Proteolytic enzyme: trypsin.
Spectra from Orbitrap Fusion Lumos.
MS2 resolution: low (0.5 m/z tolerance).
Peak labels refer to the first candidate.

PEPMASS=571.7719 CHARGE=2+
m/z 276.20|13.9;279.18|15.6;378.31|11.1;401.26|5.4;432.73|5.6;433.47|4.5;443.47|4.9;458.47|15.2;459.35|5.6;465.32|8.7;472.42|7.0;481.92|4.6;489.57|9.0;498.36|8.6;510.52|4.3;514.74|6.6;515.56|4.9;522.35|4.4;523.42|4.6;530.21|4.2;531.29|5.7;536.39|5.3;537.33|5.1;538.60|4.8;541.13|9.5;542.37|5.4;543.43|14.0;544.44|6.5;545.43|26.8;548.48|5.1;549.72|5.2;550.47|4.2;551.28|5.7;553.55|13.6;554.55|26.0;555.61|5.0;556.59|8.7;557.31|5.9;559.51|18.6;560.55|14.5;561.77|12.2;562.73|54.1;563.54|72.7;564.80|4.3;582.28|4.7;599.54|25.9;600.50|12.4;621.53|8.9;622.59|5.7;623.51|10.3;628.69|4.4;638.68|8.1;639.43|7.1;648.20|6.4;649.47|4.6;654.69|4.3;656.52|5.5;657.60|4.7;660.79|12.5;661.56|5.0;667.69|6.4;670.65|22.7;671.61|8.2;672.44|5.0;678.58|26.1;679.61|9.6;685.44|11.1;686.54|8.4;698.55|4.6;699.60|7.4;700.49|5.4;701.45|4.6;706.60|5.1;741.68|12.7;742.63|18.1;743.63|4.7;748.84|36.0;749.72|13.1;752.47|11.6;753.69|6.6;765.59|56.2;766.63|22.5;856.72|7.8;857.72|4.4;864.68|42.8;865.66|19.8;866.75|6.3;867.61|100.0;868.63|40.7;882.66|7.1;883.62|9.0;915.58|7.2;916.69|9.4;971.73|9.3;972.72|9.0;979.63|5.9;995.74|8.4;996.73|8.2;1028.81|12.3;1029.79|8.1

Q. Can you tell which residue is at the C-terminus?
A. Lysine, written K.

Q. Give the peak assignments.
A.
536.39 → y4
623.51 → y5
752.47 → y6
867.61 → y7
498.36 → y8++
276.20 → b2
562.73 → p-H2O++
868.63 → y7 iso1

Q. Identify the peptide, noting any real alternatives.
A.
1. FQDESFEIK	confident